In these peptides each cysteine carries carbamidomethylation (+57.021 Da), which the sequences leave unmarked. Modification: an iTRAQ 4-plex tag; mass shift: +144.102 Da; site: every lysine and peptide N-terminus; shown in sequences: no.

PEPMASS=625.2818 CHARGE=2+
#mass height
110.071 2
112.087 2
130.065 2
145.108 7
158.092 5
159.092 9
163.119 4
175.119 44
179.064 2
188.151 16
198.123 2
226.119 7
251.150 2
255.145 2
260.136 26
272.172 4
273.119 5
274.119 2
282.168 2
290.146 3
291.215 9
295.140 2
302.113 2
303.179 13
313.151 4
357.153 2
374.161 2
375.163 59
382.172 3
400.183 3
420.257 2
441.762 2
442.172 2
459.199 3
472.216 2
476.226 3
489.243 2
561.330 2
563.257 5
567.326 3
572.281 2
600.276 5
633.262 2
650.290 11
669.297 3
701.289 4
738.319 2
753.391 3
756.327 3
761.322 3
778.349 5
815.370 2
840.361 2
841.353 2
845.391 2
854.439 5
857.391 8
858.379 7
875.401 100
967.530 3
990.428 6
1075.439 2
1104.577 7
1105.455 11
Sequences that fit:
  DDPQSSWDR (0.99)
Theoretical neutral mass: 1248.5493 Da
Precursor mass error: -0.2 ppm
Explained intensity: 75%
Cleavages seen: 8 of 8
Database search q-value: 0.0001
Protein: Apolipoprotein A-I (APOA1, P15497)
Position in protein: 25-33
Protein's organism: Bos taurus
Stretches of unproven order: none
Peak assignments: 175.119 is y(1); 290.146 is y(2); 476.226 is y(3); 563.257 is y(4); 650.290 is y(5); 778.349 is y(6); 875.401 is y(7); 990.428 is y(8); 260.136 is b(1); 375.163 is b(2); 472.216 is b(3); 600.276 is b(4); 1075.439 is b(8); 158.092 is y(1)-NH3; 273.119 is y(2)-NH3; 459.199 is y(3)-NH3; 633.262 is y(5)-NH3; 761.322 is y(6)-NH3; 857.391 is y(7)-H2O; 858.379 is y(7)-NH3; 357.153 is b(2)-H2O; 669.297 is b(5)-H2O; 756.327 is b(6)-H2O; 572.281 is a(4); 198.123 is int. PQ-CO; 226.119 is int. PQ; 274.119 is int. SW; 295.140 is int. PQS-H2O; 302.113 is int. WD; 313.151 is int. PQS; 400.183 is int. PQSS; 701.289 is int. PQSSWD; 112.087 is imm(R-NH3); 159.092 is imm(W); 145.108 is intact tag

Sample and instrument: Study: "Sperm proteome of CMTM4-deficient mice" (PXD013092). The sample comes from Mus musculus. Sample details: material: sperm; itraq mix: Cmtm4 knockout and wild type. The enzyme used for digestion was trypsin. Acquisition instrument: Q Exactive.